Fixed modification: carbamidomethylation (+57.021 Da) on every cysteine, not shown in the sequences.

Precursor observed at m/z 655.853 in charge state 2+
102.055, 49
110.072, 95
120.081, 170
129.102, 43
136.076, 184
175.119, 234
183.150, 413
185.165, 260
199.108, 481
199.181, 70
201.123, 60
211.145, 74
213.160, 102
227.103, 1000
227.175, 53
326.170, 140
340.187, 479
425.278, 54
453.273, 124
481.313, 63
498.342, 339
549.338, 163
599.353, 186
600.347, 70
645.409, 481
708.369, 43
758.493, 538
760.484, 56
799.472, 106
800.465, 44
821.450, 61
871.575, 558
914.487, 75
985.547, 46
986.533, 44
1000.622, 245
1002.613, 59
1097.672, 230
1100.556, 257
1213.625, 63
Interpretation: PIDADSIPEVVR
Match confidence: 99%
Next best: none found
Mods: none | Calculated mass: 1309.6878 Da | Explained intensity: 27% | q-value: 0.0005 | Precursor neutral mass: 1309.691 Da | Specificity: one end was not made by the enzyme
Explained peaks:
m/z 102.055: Imm-E
m/z 175.119: y1
m/z 183.150: a2
m/z 211.145: b2
m/z 326.170: b3
m/z 340.187: internal IPE
m/z 599.353: y5
m/z 799.472: y7
m/z 914.487: y8
m/z 985.547: y9
m/z 1100.556: y10
m/z 1213.625: y11

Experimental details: Digestion: trypsin. Ion dissociation was performed by HCD.